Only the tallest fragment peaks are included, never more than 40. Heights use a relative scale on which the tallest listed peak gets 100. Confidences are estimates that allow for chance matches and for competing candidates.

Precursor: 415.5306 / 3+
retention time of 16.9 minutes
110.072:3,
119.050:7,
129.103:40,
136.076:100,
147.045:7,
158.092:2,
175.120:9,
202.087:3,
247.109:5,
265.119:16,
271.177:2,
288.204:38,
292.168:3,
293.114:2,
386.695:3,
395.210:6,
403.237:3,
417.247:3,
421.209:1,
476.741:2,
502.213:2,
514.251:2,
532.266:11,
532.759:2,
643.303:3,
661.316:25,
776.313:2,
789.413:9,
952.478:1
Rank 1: YEYKEEDLR
How sure: 0.99
Runners-up: -
PTMs: none
Elemental formula: C55H81N13O20
Calculated mass: 1243.5721 Da
Error: -1.7 ppm
Matched intensity: 72%
Matched peaks:
110.072:3 <?>,
119.050:7 <?>,
129.103:40 <?>,
136.076:100 <Imm-Y>,
147.045:7 <?>,
158.092:2 <y1-NH3>,
175.120:9 <y1>,
202.087:3 <?>,
247.109:5 <?>,
265.119:16 <a2>,
271.177:2 <y2-NH3>,
288.204:38 <y2>,
292.168:3 <int YK>,
293.114:2 <b2>,
386.695:3 <y6-NH3 2+>,
395.210:6 <y6 2+>,
403.237:3 <?>,
417.247:3 <?>,
421.209:1 <int EYK>,
476.741:2 <y7 2+>,
502.213:2 <int KEED>,
514.251:2 <?>,
532.266:11 <?>,
532.759:2 <?>,
643.303:3 <y5-H2O>,
661.316:25 <y5>,
776.313:2 <?>,
789.413:9 <y6>,
952.478:1 <y7>

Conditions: enzyme=trypsin. Fragmentation | HCD.